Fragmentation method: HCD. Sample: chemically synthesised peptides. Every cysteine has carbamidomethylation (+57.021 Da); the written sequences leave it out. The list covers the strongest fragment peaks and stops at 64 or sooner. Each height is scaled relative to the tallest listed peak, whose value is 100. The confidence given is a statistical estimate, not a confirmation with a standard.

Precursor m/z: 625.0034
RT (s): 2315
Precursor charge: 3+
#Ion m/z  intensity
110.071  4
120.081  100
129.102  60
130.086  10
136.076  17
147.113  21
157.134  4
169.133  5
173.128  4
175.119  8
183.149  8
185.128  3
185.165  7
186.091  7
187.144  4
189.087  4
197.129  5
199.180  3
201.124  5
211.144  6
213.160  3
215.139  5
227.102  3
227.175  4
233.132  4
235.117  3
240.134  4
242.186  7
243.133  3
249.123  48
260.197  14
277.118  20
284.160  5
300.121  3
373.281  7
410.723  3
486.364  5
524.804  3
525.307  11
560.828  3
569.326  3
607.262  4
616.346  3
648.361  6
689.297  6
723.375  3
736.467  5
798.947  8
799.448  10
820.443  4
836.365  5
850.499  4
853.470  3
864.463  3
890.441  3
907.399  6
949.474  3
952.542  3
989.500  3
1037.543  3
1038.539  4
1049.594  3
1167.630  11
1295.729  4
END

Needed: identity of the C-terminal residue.
Lysine (K)

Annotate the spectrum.
- y(1), 147.113
- y(2), 260.197
- y(3), 373.281
- y(3)++, 187.144
- y(4), 486.364
- y(6), 736.467
- y(7), 850.499
- y(10), 1167.630
- y(11), 1295.729
- y(11)++, 648.361
- y(14)++, 798.947
- b(2), 277.118
- y(1)-H2O, 129.102
- y(1)-NH3, 130.086
- y(2)-H2O, 242.186
- a(2), 249.123
- ST internal, 189.087
- TI-H2O internal, 197.129
- LL-CO internal, 199.180
- TI internal, 215.139
- LL internal, 227.175
- imm(F), 120.081
- imm(Y), 136.076
- y(14)++ isotope, 799.448

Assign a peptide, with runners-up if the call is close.
FESTIKSETNSYLLLK
Chance of being right: 0.99